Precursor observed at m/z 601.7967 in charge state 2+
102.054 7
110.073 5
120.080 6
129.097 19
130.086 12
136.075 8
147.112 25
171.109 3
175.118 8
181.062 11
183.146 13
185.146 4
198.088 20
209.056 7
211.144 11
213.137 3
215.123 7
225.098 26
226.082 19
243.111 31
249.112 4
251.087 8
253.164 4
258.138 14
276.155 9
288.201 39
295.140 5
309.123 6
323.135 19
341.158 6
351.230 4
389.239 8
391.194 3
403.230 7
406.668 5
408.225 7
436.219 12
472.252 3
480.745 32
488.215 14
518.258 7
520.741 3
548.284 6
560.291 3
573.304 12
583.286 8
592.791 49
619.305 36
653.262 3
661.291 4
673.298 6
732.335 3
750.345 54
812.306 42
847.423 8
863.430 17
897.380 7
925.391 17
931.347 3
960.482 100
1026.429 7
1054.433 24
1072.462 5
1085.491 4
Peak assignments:
y1: 175.118
PL internal: 211.144
b2-H2O: 225.098
b2-NH3: 226.082
b2: 243.111
y2: 288.201
b3-NH3: 323.135
y3: 403.230
b4-NH3: 436.219
y8++: 480.745
y4: 518.258
p-H2O++: 592.791
y5: 619.305
y6-H2O: 732.335
y6: 750.345
y7: 863.430
b8-H2O: 897.380
y8: 960.482
Matches: {"QNPLMTDDLR": "50%", "QNPLMTDDIR": "50%"}
Precursor neutral mass: 1201.579 Da

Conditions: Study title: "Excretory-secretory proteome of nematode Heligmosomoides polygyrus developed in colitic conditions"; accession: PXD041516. The origin of the sample is Heligmosomoides polygyrus bakeri. Conditions of this sample: material: excretory-secretory products; time: L4 stage (6 days post infection). Digested with trypsin. Instrument for these spectra: LTQ Orbitrap Elite.